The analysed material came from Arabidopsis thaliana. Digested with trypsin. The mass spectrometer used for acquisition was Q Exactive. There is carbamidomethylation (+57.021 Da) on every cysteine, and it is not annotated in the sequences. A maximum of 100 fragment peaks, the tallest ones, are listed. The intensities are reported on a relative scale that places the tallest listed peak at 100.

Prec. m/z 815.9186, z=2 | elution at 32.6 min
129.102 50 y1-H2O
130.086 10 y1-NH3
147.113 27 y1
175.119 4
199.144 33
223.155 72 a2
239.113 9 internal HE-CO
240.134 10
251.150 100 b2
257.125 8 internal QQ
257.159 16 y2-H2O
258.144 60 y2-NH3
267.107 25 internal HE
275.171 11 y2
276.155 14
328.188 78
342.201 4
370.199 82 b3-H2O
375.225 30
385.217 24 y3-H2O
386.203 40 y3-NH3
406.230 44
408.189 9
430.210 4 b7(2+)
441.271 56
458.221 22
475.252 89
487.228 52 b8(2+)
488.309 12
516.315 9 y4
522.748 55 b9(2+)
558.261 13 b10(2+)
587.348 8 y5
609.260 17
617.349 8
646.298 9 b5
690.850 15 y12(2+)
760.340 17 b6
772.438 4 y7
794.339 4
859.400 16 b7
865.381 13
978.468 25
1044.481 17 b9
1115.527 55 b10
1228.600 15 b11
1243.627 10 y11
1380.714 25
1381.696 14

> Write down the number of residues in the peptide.
14 amino acid residues.

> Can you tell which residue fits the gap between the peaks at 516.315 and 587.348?
Spacing 71.033 -> alanine (A), residue mass 71.037.

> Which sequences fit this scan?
{"HLHEENVNAALQQK": "very strong"}

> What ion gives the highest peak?
m/z 251.150 is assigned as b2, that is, the first 2 residues (HL), charge 1+.

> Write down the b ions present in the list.
b2, b5, b6, b7, b8, b9, b10 and b11.

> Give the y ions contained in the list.
y1, y2, y4, y5, y7, y11 and y12.